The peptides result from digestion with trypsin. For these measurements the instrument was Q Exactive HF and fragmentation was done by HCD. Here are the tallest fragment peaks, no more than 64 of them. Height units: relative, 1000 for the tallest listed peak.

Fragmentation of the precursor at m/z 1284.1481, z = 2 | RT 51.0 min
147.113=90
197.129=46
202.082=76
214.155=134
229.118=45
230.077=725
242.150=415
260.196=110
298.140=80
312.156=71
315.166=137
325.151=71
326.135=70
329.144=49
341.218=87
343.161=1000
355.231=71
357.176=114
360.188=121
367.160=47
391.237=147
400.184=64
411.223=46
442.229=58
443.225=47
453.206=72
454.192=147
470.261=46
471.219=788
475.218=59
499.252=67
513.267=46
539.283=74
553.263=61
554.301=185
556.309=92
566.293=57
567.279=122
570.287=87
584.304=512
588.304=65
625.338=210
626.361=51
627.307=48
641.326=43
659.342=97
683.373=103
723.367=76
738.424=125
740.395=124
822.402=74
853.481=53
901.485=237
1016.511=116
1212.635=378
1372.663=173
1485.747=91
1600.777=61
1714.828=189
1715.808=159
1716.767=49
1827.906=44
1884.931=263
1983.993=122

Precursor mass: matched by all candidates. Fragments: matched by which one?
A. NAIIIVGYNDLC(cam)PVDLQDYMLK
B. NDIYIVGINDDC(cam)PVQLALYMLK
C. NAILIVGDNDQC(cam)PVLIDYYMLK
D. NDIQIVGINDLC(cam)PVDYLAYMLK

Answer: D, NDIQIVGINDLC(cam)PVDYLAYMLK. Matches among the b and y ions: 4 for A, 8 for B, 4 for C and 23 for D.

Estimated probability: 0.99
Peak labels: 147.11 -> y1 | 197.13 -> int PV | 202.08 -> a2 | 214.16 -> int IQ-CO | 229.12 -> int DI | 230.08 -> b2 | 242.15 -> int IQ | 260.20 -> y2 | 312.16 -> int PVD | 315.17 -> a3 | 325.15 -> b3-H2O | 326.14 -> b3-NH3 | 341.22 -> int QIV | 343.16 -> b3 | 357.18 -> int DIQ | 391.24 -> y3 | 400.18 -> int GIND | 443.23 -> a4 | 453.21 -> b4-H2O | 454.19 -> b4-NH3 | 470.26 -> int DIQI | 471.22 -> b4 | 475.22 -> int PVDY | 554.30 -> y4 | 556.31 -> a5 | 566.29 -> b5-H2O | 567.28 -> b5-NH3 | 584.30 -> b5 | 588.30 -> int PVDYL | 625.34 -> y5 | 659.34 -> int PVDYLA | 683.37 -> b6 | 723.37 -> b7-NH3 | 738.42 -> y6 | 740.40 -> b7 | 853.48 -> b8 | 901.49 -> y7 | 1016.51 -> y8 | 1212.64 -> y10 | 1372.66 -> y11 | 1485.75 -> y12 | 1600.78 -> y13 | 1714.83 -> y14 | 1827.91 -> y15 | 1884.93 -> y16 | 1983.99 -> y17